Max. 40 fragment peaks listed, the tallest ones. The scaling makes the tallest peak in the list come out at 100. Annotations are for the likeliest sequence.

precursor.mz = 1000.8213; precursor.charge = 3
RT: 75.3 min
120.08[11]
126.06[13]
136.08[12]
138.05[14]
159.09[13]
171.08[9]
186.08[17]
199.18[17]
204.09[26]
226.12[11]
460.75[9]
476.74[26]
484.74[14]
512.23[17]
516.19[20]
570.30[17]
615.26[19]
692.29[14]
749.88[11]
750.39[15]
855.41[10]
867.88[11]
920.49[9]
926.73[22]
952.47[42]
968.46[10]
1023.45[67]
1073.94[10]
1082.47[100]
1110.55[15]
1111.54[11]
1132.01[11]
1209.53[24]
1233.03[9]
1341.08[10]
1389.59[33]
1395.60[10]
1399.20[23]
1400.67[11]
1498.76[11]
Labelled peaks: no assignments
What it could be: unknown
Precursor neutral mass: 2999.442 Da

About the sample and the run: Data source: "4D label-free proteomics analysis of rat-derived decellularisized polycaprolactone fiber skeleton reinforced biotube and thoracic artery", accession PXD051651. Sample origin: Rattus norvegicus. The peptides result from digestion with trypsin. Instrument = Orbitrap Fusion; fragmentation = HCD.